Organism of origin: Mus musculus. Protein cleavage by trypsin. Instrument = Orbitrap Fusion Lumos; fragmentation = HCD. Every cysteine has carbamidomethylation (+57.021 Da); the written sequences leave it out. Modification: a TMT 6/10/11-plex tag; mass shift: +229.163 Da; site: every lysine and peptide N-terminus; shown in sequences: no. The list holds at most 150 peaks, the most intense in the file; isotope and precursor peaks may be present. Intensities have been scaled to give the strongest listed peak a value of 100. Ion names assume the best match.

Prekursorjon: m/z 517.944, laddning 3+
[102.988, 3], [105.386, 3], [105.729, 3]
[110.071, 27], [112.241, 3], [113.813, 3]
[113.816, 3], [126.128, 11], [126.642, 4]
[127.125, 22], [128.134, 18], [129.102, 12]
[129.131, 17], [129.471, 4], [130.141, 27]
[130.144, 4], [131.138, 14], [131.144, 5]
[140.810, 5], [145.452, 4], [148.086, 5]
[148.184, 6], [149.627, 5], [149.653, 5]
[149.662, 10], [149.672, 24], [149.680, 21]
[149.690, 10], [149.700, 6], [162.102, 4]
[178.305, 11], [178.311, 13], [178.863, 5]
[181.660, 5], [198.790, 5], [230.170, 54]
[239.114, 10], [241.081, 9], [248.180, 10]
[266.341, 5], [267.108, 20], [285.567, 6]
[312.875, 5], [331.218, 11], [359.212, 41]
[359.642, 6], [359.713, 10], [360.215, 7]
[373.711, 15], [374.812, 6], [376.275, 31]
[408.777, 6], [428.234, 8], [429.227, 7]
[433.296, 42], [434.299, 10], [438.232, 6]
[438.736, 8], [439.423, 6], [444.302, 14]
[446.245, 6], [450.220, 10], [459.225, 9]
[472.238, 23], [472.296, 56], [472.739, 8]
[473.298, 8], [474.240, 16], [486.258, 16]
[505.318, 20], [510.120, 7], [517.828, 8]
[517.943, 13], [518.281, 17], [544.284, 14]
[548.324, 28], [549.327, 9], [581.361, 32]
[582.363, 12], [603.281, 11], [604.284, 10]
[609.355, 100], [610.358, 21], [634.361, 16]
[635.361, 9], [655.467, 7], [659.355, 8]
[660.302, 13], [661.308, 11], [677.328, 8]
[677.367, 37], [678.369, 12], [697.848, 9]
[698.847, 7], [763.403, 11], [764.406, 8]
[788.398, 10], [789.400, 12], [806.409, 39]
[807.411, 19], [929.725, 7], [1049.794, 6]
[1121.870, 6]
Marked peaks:
110.07,imm. H
126.13,reporter ion
127.13,reporter ion
128.13,reporter ion
129.13,reporter ion
130.14,reporter ion
130.14,reporter ion
131.14,reporter ion
131.14,reporter ion
230.17,cleaved tag
239.11,internal HE-CO
267.11,internal HE
331.22,a1
359.21,b1
360.22,b1 13C
373.71,b4^2
376.28,y1
429.23,b5-H2O^2
433.30,y2
434.30,y2 13C
438.23,b5^2
444.30,a2
472.24,y6^2
472.30,b2
472.74,y6^2 13C
473.30,b2 13C
517.94,p^3
518.28,p^3 13C
548.32,y3
549.33,y3 13C
581.36,a3
582.36,a3 13C
609.36,b3
610.36,b3 13C
659.36,y4-H2O
677.37,y4
678.37,y4 13C
788.40,y5-H2O
806.41,y5
807.41,y5 13C
Rank 1: EIHHEEDGK - 99%
Chemical formula: C61[13C]8H108N16[15N]2O22; Theoretical neutral mass: 1550.8095 Da; Share of listed intensity explained: 62%; Bonds covered: 8 of 8; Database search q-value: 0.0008; Observed mass: 1550.810 Da